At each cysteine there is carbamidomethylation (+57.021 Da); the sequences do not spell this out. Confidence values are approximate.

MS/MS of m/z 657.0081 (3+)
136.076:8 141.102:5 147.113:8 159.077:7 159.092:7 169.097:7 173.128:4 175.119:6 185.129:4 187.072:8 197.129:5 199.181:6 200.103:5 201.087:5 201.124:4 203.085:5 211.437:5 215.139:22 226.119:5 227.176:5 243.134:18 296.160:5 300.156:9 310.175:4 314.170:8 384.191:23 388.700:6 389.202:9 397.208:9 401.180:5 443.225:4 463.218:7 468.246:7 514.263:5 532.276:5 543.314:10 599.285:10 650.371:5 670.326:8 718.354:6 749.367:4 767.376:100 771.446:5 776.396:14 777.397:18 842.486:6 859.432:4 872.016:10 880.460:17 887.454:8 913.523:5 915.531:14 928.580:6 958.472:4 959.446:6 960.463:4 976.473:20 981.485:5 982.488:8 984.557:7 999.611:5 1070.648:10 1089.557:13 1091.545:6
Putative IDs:
- YGIEIATGGNILPAMASYK (prob. 99%)
Elemental formula: C89H141N21O27S
Mass error: -0.1 ppm
Share of listed intensity explained: 58%
Bonds covered: 10 of 18
From protein: ABC transporter permease (H16_A2257, Q0K9G7)
Species: Cupriavidus necator
Measured neutral mass: 1968.002 Da
Fragment matches: {"y7": 767.376, "y7^2": 384.191, "internal IE-CO": 215.139, "b10": 976.473, "internal IE": 243.134, "y8": 880.460, "b11": 1089.557, "y5": 599.285, "internal GIE": 300.156, "y3": 397.208, "y1": 147.113, "imm. Y": 136.076, "internal EIA": 314.170, "y6": 670.326, "b4": 463.218, "internal TG": 159.077, "y4": 468.246, "internal PA": 169.097, "b10-NH3": 959.446, "internal IL-CO": 199.181, "internal EIA-H2O": 296.160, "internal IL": 227.176, "internal AM": 203.085, "internal PA-CO": 141.102, "internal IA": 185.129, "y7-H2O": 749.367, "y2": 310.175}

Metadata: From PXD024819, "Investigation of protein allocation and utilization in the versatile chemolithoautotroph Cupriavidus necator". This one is from Cupriavidus necator H16. Recorded for this sample: strain: H16 (DSM 428); genome: GCA_000009285.2; material: whole cells; setting: chemostat steady state; medium: minimal medium, ammonium limitation (fructose carbon source); dilution rate: 0.25 per hour. Digestion enzyme: trypsin. Recorded with HCD fragmentation (instrument: Q Exactive HF).